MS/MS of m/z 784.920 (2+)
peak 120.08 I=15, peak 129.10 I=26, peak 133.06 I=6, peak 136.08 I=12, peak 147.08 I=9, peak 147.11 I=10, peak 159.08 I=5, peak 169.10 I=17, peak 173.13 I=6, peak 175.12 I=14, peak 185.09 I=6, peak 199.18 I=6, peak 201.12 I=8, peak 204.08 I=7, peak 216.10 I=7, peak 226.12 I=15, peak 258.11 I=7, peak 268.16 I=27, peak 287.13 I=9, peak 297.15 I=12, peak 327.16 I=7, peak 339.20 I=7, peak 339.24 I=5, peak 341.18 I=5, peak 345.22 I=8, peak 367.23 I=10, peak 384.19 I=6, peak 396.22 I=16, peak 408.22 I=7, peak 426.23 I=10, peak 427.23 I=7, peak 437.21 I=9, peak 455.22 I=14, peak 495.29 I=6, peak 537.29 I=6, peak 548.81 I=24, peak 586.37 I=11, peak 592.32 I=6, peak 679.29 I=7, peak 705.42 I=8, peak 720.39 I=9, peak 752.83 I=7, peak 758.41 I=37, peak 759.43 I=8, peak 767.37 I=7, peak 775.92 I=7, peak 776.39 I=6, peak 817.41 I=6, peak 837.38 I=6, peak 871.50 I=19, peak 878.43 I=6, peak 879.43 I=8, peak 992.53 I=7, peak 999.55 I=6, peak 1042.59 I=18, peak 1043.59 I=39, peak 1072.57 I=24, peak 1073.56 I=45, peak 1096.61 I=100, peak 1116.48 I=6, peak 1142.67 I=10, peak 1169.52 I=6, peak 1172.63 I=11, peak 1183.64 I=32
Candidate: VGTGASPQIGDQIGLR
Assignment confidence: secure, 99%
Molecular formula: C66H113N21O23 | Matched intensity: 44% | Backbone bonds with an ion: 8 of 15 | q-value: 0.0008 | Residues whose order the peaks leave open: V1-A5, G10-D11, Q12-I13, G14-L15
Identified fragments: {"175.12": "y1 +R", "345.22": "y3 +GL", "586.37": "y5 +QI", "758.41": "y7 +GD", "871.50": "y8 +I", "999.55": "y9 +Q", "1096.61": "y10 +P", "548.81": "y10++", "1183.64": "y11 +S", "592.32": "y11++", "297.15": "b4-H2O", "455.22": "b6-H2O", "129.10": "a2", "775.92": "precursor-H2O++", "216.10": "internal-GTG", "287.13": "internal-GTGA", "339.20": "internal-PQI", "384.19": "internal-ASPQ", "396.22": "internal-PQIG", "426.23": "internal-SPQI"}

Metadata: Digestion enzyme: trypsin. The experiment used HCD for fragmentation.